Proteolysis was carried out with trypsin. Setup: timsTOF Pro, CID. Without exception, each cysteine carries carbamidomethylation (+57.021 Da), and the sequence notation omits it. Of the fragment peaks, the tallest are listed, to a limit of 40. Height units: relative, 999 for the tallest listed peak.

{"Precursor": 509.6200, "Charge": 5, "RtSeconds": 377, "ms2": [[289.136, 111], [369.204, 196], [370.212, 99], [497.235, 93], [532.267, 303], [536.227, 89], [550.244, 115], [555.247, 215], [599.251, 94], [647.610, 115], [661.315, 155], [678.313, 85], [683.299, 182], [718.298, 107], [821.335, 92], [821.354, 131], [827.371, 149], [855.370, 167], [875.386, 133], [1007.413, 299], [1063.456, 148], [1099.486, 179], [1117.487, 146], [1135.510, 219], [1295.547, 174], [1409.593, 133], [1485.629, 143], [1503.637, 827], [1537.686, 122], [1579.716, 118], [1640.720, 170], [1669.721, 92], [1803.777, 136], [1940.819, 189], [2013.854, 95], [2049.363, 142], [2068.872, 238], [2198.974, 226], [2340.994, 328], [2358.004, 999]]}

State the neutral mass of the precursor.
2543.064 Da, i.e. (m/z − 1.00728) × 5.

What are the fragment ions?
369.204 [y3] | 532.267 [y4] | 661.315 [y5] | 821.335 [y6] | 1007.413 [y8] | 1135.510 [y9] | 1295.547 [y10] | 1503.637 [y12] | 1640.720 [y13] | 1803.777 [y14] | 1940.819 [y15] | 647.610 [y15(3+)] | 1099.486 [y17(2+)] | 2358.004 [y18] | 1409.593 [b11] | 1537.686 [b12] | 1117.487 [y9-18] | 1485.629 [y12-18] | 2340.994 [y18-17] | 289.136 [int(CK)] | 497.235 [int(HACK)]

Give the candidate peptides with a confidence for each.
SVCKEHYHHACKGECEYHGR, probability 99%

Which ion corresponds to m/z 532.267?
The identity of the m/z 532.267 peak is y4: the last 4 residues (YHGR), charge 1+.

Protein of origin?
Defensin-like protein 204 (At3g05727, Q56XB0), residues 50 to 69; the same sequence is also encoded elsewhere (other genes: 1).

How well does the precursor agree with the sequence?
The calculated m/z comes out at 509.6201, for an error of -0.2 ppm.

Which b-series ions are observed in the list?
b11 and b12.